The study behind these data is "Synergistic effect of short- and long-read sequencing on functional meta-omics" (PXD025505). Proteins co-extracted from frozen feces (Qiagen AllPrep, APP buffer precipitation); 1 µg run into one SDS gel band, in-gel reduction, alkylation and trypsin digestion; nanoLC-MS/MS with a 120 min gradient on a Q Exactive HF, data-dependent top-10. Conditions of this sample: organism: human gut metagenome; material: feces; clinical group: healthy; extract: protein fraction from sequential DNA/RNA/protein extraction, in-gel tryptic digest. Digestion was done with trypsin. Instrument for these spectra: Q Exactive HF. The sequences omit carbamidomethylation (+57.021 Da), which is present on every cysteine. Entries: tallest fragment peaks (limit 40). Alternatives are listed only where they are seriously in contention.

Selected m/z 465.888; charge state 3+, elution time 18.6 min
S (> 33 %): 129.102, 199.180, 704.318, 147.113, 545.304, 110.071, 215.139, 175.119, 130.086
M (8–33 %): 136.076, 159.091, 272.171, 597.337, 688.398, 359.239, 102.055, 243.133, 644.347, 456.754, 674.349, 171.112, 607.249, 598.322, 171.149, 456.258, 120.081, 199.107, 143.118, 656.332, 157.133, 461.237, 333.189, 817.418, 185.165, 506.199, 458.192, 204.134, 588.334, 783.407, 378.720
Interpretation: EEHQTPEGEALR
Reliability: 0.90
Competing matches: none found
Elemental formula: C57H90N18O23; Monoisotopic mass: 1394.6426 Da; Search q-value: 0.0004; Order not shown by the fragments: E1-P6, G8-E9, A10-L11
Ions assigned: y5 545.304 | imm H 110.071 | y1 175.119 | y3 359.239 | a1 102.055 | y6 674.349 | b5-H2O 607.249 | y6-H2O 656.332 | b4-H2O 506.199